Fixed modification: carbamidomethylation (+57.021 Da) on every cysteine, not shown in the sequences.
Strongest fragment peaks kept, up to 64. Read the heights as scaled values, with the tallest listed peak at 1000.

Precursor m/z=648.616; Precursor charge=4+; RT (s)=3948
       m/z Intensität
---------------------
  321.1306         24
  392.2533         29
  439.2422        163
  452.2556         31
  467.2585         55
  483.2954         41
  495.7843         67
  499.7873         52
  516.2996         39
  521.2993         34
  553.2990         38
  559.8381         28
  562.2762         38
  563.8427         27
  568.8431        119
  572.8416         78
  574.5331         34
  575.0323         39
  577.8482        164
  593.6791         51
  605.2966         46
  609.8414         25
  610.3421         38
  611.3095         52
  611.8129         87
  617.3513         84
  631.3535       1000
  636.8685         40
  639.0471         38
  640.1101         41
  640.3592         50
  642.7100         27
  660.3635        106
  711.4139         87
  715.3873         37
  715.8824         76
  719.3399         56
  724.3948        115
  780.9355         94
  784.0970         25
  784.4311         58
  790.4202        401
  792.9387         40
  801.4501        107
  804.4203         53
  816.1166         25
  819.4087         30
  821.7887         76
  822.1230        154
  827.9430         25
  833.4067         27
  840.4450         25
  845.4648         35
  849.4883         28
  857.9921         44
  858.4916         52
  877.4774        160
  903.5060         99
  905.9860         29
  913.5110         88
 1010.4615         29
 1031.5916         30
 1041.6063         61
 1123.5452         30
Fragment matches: y8^2 at 439.24, y9^2 at 495.78, b9^2 at 516.30, y10^2 at 553.30, b10^2 at 572.84, y11^2 at 609.84, b11^2 at 636.87, y12^2 at 660.36, y13-18^2 at 715.39, y13-17^2 at 715.88, y13^2 at 724.39, y14^2 at 780.94, y21^3 at 784.10, y21^3 M+1 at 784.43, b14-17^2 at 792.94, b14^2 at 801.45, y22^3 at 821.79, y22^3 M+1 at 822.12, b15^2 at 857.99, b15^2 M+1 at 858.49, y8 at 877.48, b9 at 1031.59
Call: KIVKDFTAQIQTLDIPGEVKKGY, probability 90%
Calculated mass: 2590.4370 Da; Share of listed intensity explained: 33%; Cleavages seen: 9 of 22; Residues the ladder does not order: V3-Q9, P16-Y23

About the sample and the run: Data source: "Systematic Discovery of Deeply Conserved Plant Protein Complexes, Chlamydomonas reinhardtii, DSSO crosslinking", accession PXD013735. Sample organism: Chlamydomonas reinhardtii. Sample conditions: run type: fraction series; strain: UTEX 90; material: whole-cell native extract; treatment: DSSO crosslinking (0.5 mM, 1 hour); extract: size exclusion chromatography fraction of native extract; fraction: SEC fraction 15. The protease used was chymotrypsin. The peptide ions were fragmented by CID; the mass spectrometer was Orbitrap Fusion Lumos.